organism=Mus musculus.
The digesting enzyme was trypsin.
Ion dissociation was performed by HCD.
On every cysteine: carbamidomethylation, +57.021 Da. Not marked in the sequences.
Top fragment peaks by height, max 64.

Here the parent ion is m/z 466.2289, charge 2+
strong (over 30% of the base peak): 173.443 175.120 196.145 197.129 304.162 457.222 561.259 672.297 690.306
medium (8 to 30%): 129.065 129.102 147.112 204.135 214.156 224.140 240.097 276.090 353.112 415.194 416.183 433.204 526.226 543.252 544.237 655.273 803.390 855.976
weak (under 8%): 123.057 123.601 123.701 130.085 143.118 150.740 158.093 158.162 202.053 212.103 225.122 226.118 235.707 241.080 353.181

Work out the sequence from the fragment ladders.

Precursor m/z 466.2289 at 2+ works out to 930.443 Da neutral mass.

y series, read from the C-terminus, starting from water plus a proton (19.018):
y1 175.120: +156.102 = R
y2 304.162: +129.042 = E
y3 433.204: +129.042 = E
y4 561.259: +128.055 = Q
y5 690.306: +129.047 = E
y6 803.390: +113.084 = L/I
From: last y ion; to: whole peptide (MH+); difference: 128.06 = Q

The matching sequence is QLEQEER, which has a calculated mass of 930.441 Da. The masses do not tell L from I, so that choice is not read from the ladders.

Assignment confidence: 99%
Identified fragments: 690.306 is y5; 561.259 is y4; 304.162 is y2; 457.222 is prec-H2O++; 672.297 is y5-H2O; 175.120 is y1; 433.204 is y3; 803.390 is y6; 544.237 is y4-NH3; 214.156 is a2; 224.140 is b2-H2O; 543.252 is y4-H2O; 415.194 is y3-H2O; 416.183 is y3-NH3; 353.181 is b3-H2O; 158.093 is y1-NH3; 225.122 is b2-NH3